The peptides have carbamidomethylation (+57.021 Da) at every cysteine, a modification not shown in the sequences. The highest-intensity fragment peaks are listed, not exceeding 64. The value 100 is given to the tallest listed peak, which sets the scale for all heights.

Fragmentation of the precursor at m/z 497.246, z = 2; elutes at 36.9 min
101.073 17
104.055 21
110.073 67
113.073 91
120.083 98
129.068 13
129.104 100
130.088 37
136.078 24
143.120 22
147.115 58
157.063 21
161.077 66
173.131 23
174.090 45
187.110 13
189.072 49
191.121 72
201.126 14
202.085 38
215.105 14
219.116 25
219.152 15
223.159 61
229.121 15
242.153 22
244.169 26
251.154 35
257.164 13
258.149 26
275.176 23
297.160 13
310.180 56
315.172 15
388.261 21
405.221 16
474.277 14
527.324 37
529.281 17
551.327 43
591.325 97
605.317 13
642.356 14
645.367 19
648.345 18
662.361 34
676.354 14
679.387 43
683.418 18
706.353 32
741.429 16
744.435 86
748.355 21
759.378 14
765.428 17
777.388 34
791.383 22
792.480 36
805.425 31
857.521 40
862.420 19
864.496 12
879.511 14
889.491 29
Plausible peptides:
* GMVDPM[Oxidation]SIK (99%)
PTMs: oxidation on M6
Monoisotopic mass: 992.4671 Da
Intensity explained: 27%
Bond coverage: 4 of 8
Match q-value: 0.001
From protein: Pseudouridine synthase (RAK27_17460, A0AAW9KBC3)
Organism: Carnobacterium maltaromaticum
Fragment ions:
101.073 17 unknown
104.055 21 imm M
110.073 67 unknown
113.073 91 unknown
120.083 98 unknown
129.068 13 unknown
129.104 100 y1-18
130.088 37 y1-17
136.078 24 unknown
143.120 22 unknown
147.115 58 y1
157.063 21 unknown
161.077 66 a2
173.131 23 unknown
174.090 45 unknown
187.110 13 unknown
189.072 49 b2
191.121 72 unknown
201.126 14 unknown
202.085 38 unknown
215.105 14 unknown
219.116 25 unknown
219.152 15 unknown
223.159 61 unknown
229.121 15 unknown
242.153 22 unknown
244.169 26 unknown
251.154 35 unknown
257.164 13 unknown
258.149 26 unknown
275.176 23 unknown
297.160 13 unknown
310.180 56 unknown
315.172 15 unknown
388.261 21 unknown
405.221 16 unknown
474.277 14 unknown
527.324 37 y5-64
529.281 17 unknown
551.327 43 unknown
591.325 97 y5
605.317 13 unknown
642.356 14 y6-64
645.367 19 unknown
648.345 18 unknown
662.361 34 unknown
676.354 14 unknown
679.387 43 unknown
683.418 18 unknown
706.353 32 y6
741.429 16 y7-64
744.435 86 unknown
748.355 21 unknown
759.378 14 unknown
765.428 17 unknown
777.388 34 unknown
791.383 22 unknown
792.480 36 unknown
805.425 31 y7
857.521 40 unknown
862.420 19 unknown
864.496 12 unknown
879.511 14 unknown
889.491 29 unknown
Probably co-isolated: NSLQYLQK/2 at m/z 497.28, with 202.085 b2, 275.176 y2, 315.172 b3, 388.261 y3, 551.327 y4, 679.387 y5, 879.511 y7

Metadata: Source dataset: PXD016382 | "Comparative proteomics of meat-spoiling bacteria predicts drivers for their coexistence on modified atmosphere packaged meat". Sample conditions: material: bacterial cells; medium: meat simulation medium; time: exponential growth phase. Proteins were cut into peptides with trypsin. Which instrument and fragmentation? Q Exactive HF-X and HCD.